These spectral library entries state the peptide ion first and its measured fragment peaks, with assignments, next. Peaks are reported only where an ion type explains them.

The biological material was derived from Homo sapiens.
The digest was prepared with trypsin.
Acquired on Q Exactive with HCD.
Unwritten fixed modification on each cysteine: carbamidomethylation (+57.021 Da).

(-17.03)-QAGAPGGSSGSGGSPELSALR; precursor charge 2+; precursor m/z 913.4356
175.118 (9) "y1"
212.103 (15) "a3"
311.135 (14) "b4"
359.237 (8) "y3"
446.272 (14) "y4"
465.203 (9) "b6"
559.356 (10) "y5"
749.365 (19) "y17-H2O++"
749.869 (30) "y17-NH3++"
758.373 (100) "y17++"
785.447 (29) "y7"
929.513 (18) "y9"
986.526 (13) "y10"
1073.555 (16) "y11"
1130.565 (19) "y12"
1217.610 (17) "y13"
1304.645 (16) "y14"
Posterior probability: 99%